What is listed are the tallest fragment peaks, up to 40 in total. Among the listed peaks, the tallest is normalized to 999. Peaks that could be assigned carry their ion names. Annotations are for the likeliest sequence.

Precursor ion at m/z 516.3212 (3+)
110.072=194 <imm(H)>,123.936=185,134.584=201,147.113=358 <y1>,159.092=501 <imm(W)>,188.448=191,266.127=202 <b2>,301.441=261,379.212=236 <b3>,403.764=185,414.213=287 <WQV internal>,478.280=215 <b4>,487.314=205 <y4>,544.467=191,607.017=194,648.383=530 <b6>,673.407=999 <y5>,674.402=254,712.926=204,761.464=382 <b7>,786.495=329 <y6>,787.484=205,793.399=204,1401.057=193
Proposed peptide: QHLVLGLLWQVIK (confidence 99%)
Modifications: none
Formula: C75H123N19O16
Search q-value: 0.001
Neutral mass: 1545.942 Da

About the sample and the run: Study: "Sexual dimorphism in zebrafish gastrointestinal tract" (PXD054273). This one is from Danio rerio. The sample: material: gastrointestinal tract. The proteins were cleaved with trypsin. Mass spectrometer Q Exactive HF, fragmentation HCD.